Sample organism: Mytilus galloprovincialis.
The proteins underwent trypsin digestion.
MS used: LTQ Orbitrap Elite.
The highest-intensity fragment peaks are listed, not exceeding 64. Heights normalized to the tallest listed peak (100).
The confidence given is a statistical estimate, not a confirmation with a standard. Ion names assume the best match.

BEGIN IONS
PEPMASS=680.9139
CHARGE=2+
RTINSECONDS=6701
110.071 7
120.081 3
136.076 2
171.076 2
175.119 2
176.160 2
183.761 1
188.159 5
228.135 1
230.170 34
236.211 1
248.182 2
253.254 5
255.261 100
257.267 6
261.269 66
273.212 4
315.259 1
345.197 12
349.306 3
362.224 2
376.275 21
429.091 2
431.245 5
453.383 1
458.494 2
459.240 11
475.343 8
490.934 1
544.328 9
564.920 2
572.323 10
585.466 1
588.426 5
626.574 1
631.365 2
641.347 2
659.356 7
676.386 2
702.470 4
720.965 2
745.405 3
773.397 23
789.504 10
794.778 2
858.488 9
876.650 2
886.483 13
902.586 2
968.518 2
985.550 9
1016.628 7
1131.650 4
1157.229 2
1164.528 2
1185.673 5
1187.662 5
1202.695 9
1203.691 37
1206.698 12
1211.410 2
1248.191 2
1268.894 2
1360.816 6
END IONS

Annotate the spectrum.
230.170: whole tag; 345.197: b1; 376.275: y1; 431.245: a2; 459.240: b2; 475.343: y2; 544.328: a3; 572.323: b3; 588.426: y3; 631.365: a4; 641.347: b4-H2O; 659.356: b4; 702.470: y4; 745.405: a5; 773.397: b5; 789.504: y5; 858.488: a6; 886.483: b6; 902.586: y6; 968.518: b7-NH3; 985.550: b7; 1016.628: y7; 1360.816: precursor

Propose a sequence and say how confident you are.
{"[TMT6plex]-DNLSNLVK[TMT6plex]": "99%"}

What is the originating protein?
Uncharacterized protein (MGAL_10B057091, A0A8B6FCV1), residues 44 to 51.

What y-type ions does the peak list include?
y1, y2, y3, y4, y5, y6 and y7.

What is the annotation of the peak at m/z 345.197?
Peak at m/z 345.197, assigned b1: the first residue (D), charge 1+.